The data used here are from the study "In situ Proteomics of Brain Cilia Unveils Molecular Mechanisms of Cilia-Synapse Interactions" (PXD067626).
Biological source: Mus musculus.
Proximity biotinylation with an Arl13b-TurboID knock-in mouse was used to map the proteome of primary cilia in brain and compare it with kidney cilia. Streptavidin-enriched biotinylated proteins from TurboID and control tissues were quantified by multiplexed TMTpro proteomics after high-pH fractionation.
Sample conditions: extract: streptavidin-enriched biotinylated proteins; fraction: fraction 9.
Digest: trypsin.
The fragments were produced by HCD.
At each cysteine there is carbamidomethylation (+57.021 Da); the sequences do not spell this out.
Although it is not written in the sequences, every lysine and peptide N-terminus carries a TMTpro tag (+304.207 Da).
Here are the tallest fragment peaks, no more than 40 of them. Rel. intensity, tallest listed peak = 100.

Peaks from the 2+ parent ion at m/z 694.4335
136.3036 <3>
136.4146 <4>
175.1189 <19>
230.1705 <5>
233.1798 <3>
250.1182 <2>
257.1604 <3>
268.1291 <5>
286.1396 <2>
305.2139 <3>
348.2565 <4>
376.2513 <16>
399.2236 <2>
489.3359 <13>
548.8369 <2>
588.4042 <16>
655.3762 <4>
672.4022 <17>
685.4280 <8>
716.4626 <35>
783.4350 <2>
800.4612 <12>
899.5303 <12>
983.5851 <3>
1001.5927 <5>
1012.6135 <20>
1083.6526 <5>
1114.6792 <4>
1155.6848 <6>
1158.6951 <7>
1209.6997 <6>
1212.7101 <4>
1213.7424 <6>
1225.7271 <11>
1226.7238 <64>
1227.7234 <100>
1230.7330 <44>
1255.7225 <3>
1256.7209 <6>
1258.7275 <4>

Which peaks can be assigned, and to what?
y1 +R 175.12
y6 672.40
y7 +Q 800.46
y8 +V 899.53
y9 +L 1012.61
b1 +A 376.25
b2 +L 489.34
b3 +V 588.40
b4 +Q 716.46
b7 +PST 1001.59
b8 +I 1114.68
b9 +V 1213.74
y2-NH3 257.16
y6-NH3 655.38
y7-NH3 783.44
b7-H2O 983.59
a1 348.26
prec-H2O(2+) 685.43
int(PST-H2O) 268.13
int(PST) 286.14
int(PSTI) 399.22
whole tag 305.21

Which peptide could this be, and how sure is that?
ALVQPSTIVR
Reliability: 99%

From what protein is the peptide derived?
RasGAP-activating-like protein 1 (Rasal1, Q9Z268), residues 559 to 568.

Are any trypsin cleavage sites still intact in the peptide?
Zero.